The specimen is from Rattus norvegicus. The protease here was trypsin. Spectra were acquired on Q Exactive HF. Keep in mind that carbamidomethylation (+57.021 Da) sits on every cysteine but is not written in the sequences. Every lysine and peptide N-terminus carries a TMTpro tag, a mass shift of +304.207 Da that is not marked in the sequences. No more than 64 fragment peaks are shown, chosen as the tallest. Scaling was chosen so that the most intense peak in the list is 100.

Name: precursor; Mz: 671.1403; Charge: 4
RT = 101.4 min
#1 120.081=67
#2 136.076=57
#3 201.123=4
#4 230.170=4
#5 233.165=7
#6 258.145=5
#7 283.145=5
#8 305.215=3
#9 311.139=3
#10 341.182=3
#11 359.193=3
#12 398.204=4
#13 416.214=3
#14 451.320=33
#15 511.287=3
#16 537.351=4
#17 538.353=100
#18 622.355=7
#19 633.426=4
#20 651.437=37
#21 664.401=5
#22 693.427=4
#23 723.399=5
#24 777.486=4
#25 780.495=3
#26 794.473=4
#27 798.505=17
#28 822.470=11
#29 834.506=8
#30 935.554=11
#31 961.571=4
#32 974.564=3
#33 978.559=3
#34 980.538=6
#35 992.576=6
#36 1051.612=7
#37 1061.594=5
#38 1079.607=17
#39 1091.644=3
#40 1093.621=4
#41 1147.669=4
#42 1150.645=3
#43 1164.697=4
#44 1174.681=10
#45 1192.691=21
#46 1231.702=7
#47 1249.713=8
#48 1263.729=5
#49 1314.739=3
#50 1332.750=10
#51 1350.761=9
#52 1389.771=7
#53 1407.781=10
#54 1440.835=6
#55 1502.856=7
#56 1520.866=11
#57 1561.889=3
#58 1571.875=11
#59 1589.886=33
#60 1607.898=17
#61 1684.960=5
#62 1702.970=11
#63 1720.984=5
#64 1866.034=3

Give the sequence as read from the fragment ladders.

The neutral mass is 2680.532 Da for the 4+ precursor at m/z 671.1403.

y series, read from the C-terminus, starting from water plus a proton (19.018):
y1 451.320: +432.302 = K(+304.21)
y2 538.353: +87.033 = S
y3 651.437: +113.084 = L/I
y4 798.505: +147.068 = F
y5 961.571: +163.066 = Y
Intact peptide (MH+) less the final y ion: 1719.97 = a stretch that the mass alone does not identify

The b series is read from the N-terminus and starts from a proton (1.007):
b(n) 980.538: +979.531 = a stretch that the mass alone does not identify
b(n) 1079.607: +99.069 = V
b(n) 1192.691: +113.084 = L/I
b(n) 1249.713: +57.022 = G
b(n) 1350.761: +101.048 = T
b(n) 1407.781: +57.020 = G
b(n) 1520.866: +113.085 = L/I
b(n) 1607.898: +87.032 = S
b(n) 1720.984: +113.086 = L/I

That gives (979.531 Da)VLGTGLSLYFLSK; these steps do not settle the rest. L = Leu or Ile.

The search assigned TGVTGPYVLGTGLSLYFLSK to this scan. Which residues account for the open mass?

[+304.2071]-TGVTGPY weighs 979.530, for the gap of 979.531.
Whole peptide: calculated 2680.534 Da, measured 2680.532.

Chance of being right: 99%
Peaks accounted for: 451.320 y1+ +K, 538.353 y2+ +S, 651.437 y3+ +L, 798.505 y4+ +F, 961.571 y5+ +Y, 980.538 b7+, 1079.607 b8+ +V, 1192.691 b9+ +L, 1249.713 b10+ +G, 1350.761 b11+ +T, 1407.781 b12+ +G, 1520.866 b13+ +L, 1607.898 b14+ +S, 1720.984 b15+ +L, 633.426 y3-H2O+, 780.495 y4-H2O+, 1061.594 b8-H2O+, 1174.681 b9-H2O+, 1231.702 b10-H2O+, 1332.750 b11-H2O+, 1389.771 b12-H2O+, 1502.856 b13-H2O+, 1589.886 b14-H2O+, 1702.970 b15-H2O+, 1866.034 b16-H2O+, 1051.612 a8+, 1164.697 a9+, 201.123 internal-VT, 258.145 internal-GVT, 283.145 internal-YF-CO, 311.139 internal-YF, 359.193 internal-TGLS, 120.081 imm(F), 136.076 imm(Y), 305.215 tag ion